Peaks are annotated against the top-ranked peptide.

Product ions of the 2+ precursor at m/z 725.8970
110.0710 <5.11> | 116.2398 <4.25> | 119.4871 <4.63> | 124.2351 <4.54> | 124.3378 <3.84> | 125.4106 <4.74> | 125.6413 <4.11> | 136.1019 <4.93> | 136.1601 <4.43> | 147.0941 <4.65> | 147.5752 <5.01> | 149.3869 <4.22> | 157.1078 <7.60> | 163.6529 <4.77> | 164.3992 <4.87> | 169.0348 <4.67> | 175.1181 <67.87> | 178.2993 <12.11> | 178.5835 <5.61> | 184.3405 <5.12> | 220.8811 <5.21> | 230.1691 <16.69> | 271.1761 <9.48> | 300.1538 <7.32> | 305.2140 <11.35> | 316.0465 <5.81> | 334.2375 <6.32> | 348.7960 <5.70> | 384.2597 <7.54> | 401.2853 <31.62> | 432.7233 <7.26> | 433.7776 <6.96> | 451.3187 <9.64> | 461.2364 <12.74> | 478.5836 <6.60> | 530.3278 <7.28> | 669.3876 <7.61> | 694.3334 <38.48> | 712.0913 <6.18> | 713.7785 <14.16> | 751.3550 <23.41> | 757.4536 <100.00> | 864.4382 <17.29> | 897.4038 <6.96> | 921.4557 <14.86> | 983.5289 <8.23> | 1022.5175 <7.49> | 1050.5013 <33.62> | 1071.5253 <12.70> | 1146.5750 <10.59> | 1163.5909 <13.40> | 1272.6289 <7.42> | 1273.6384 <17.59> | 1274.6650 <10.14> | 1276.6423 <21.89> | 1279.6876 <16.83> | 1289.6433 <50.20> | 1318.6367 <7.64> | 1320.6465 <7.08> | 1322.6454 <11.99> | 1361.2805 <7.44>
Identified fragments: 175.1181 y1+; 401.2853 y3+; 530.3278 y4+; 757.4536 y7+; 694.3334 b3+; 751.3550 b4+; 864.4382 b5+; 921.4557 b6+; 1050.5013 b7+; 1163.5909 b8+; 157.1078 y1-H2O+; 271.1761 y2-NH3+; 384.2597 y3-NH3+; 300.1538 LGE internal; 305.2140 intact tag
Likeliest peptide: (+304.21)-Q(-17.03)YDGLGELLR
Estimated confidence: 70%
Could also be: another sequence or form [30%]
Neutral mass: 1449.779 Da

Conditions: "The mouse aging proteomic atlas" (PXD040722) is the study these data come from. The sample was prepared from Mus musculus. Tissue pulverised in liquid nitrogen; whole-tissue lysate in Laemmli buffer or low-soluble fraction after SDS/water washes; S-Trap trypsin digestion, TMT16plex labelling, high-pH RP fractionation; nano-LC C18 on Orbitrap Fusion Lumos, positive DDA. Recorded for this sample: strain: C57BL/6J; genotype: wild type; mixed in run: ages 6, 15, 24 and 30 months. For digestion, trypsin was used. Mass spectrometer used: Orbitrap Fusion Lumos.